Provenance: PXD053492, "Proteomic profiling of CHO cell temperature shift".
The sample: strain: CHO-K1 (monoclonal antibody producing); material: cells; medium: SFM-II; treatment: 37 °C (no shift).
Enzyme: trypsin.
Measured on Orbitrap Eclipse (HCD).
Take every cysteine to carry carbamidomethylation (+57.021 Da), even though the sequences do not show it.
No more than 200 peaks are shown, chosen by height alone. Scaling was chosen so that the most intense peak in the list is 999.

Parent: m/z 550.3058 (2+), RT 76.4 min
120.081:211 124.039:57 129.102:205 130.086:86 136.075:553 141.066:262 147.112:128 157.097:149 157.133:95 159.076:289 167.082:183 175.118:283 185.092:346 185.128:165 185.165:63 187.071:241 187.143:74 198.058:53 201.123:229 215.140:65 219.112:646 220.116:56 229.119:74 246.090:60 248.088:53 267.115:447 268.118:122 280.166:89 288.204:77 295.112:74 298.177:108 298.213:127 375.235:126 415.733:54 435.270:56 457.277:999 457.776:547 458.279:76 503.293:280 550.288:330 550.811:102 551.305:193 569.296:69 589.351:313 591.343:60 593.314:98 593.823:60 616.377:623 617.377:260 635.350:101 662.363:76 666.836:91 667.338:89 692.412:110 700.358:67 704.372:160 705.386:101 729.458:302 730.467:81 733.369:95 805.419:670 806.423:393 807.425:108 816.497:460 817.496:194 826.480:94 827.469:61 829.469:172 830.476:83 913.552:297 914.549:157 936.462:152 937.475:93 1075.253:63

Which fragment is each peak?
175.118: y1 +R, 288.204: y2 +L, 375.235: y3 +S, 503.293: y4 +Q, 616.377: y5 +L, 729.458: y6 +I, 816.497: y7 +S, 913.552: y8 +P, 457.277: y8(2+), 187.071: b2 +AD, 159.076: a2, 280.166: int PSI-H2O, 298.177: int PSI, 457.776: y8(2+) isotope, 458.279: y8(2+) 2nd isotope, 617.377: y5 isotope, 730.467: y6 isotope, 817.496: y7 isotope, 914.549: y8 isotope

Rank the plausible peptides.
* ADPSILQSLR, 99%

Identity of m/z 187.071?
m/z 187.071 is assigned as b2, that is, the first 2 residues (AD), charge 1+.

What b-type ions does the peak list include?
b2.

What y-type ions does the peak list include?
y1, y2, y3, y4, y5, y6, y7 and y8.